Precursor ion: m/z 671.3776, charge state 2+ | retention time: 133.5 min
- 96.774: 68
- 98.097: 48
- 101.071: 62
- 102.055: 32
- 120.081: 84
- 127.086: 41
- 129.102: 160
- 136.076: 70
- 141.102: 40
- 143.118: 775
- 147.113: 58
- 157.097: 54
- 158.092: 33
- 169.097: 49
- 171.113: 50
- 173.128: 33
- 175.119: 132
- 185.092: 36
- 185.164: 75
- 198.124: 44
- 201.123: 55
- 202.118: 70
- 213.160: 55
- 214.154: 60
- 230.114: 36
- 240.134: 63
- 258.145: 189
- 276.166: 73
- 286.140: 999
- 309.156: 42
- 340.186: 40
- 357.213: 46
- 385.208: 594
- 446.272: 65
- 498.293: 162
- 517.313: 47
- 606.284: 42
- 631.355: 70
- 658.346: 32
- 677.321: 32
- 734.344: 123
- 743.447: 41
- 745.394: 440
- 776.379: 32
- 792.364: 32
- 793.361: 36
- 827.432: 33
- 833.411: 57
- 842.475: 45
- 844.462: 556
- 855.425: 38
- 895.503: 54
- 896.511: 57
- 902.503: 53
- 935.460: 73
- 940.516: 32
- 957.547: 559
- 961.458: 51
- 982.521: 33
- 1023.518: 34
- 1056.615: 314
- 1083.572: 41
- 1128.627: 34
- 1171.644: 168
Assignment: (cam)-LDVLVNNAGITR [90%]
Modified residues: carbamidomethylation on the N-terminus
Formula: C57H100N18O19
Bonds covered: 10 of 11
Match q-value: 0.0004
Order not fixed by the main ion series: G9-I10
Fragment matches:
- y1, 175.119
- y2, 276.166
- y4, 446.272
- y5, 517.313
- y6, 631.355
- y7, 745.394
- y8, 844.462
- y9, 957.547
- y10, 1056.615
- y11, 1171.644
- b1, 171.113
- b2, 286.140
- b3, 385.208
- b4, 498.293
- y1-NH3, 158.092
- y8-NH3, 827.432
- y9-NH3, 940.516
- a1, 143.118
- a2, 258.145
- a3, 357.213
- int(VL-CO), 185.164
- int(VL), 213.160

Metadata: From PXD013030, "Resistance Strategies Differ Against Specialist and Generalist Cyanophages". The sample: organism: Synechococcus; treatment: cyanophage infection. Protein cleavage by trypsin. Which instrument and fragmentation? Q Exactive and HCD.